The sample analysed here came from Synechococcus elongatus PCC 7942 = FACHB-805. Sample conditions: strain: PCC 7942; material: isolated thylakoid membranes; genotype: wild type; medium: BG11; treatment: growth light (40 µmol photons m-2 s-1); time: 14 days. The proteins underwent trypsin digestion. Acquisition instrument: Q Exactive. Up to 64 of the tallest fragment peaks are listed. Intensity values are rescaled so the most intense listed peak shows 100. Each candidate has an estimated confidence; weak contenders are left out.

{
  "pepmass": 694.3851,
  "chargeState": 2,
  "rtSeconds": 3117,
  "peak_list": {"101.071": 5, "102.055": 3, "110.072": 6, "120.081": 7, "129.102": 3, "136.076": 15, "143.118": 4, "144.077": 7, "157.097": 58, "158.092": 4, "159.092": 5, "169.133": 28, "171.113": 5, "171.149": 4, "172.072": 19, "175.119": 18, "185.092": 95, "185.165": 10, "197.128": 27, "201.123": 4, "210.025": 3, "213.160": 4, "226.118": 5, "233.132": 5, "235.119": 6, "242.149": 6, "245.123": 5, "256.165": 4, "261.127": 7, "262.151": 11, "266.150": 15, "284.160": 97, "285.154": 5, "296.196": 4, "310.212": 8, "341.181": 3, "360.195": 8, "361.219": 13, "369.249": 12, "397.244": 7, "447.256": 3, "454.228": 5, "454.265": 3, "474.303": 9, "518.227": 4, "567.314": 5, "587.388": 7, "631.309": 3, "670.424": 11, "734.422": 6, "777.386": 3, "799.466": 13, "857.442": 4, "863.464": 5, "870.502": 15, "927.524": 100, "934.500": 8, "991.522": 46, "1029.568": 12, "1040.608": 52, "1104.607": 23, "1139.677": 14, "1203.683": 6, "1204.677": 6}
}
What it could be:
* SPVIGAEM(+15.99)LIVSR, probability 99%
Mods: oxidation on M8 | Cleavages seen: 11 of 12 | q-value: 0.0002 | Neutral mass: 1386.756 Da | Stretches of unproven order: S1-P2
Explained peaks: {"102.055": "immonium E", "143.118": "internal IG-CO", "157.097": "a2", "158.092": "y1-NH3", "169.133": "internal PV-CO", "171.113": "internal IG", "175.119": "y1", "185.092": "b2", "185.165": "internal VI-CO", "197.128": "internal PV", "213.160": "internal VI", "233.132": "internal M(+15.99)L-CO", "242.149": "internal IGA", "245.123": "y2-NH3", "256.165": "a3", "261.127": "internal M(+15.99)L", "262.151": "y2", "266.150": "b3-H2O", "284.160": "b3", "310.212": "internal PVI", "361.219": "y3", "369.249": "a4", "397.244": "b4", "454.265": "b5", "474.303": "y4", "567.314": "internal PVIGAE", "587.388": "y5", "670.424": "y6-CH4SO", "734.422": "y6", "799.466": "y7-CH4SO", "863.464": "y7", "870.502": "y8-CH4SO", "927.524": "y9-CH4SO", "934.500": "y8", "991.522": "y9", "1040.608": "y10-CH4SO", "1104.607": "y10", "1139.677": "y11-CH4SO", "1203.683": "y11", "1204.677": "y11+i"}